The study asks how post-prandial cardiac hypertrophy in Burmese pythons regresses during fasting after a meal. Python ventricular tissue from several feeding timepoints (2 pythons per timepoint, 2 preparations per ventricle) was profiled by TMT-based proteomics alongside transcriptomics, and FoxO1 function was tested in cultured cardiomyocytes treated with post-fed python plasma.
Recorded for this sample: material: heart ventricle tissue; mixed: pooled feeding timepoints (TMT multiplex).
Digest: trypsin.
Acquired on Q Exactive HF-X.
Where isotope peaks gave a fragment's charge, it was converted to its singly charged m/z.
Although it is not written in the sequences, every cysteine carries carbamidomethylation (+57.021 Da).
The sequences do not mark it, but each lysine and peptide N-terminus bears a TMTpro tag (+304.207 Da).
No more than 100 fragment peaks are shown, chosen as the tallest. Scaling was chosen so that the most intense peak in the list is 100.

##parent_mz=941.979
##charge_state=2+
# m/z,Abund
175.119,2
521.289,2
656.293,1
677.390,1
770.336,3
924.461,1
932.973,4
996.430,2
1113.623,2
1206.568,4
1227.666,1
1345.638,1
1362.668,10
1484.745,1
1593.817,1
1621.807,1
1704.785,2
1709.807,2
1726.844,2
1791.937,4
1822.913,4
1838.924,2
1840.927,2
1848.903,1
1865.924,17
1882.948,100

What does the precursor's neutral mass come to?
Mass (neutral) 1881.943 Da, computed as (m/z − 1.00728) × 2.

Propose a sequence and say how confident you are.
- TDRPIPENPCHSR (0.99)

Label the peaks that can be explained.
175.119 is y1 | 656.293 is y5 | 770.336 is y6 | 996.430 is y8 | 1206.568 is y10 | 1362.668 is y11 | 521.289 is b2 | 677.390 is b3 | 1113.623 is b7 | 1227.666 is b8 | 1484.745 is b10 | 1621.807 is b11 | 1345.638 is y11-NH3 | 1593.817 is a11 | 932.973 is p-H2O(2+) | 1882.948 is p

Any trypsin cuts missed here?
Zero missed sites.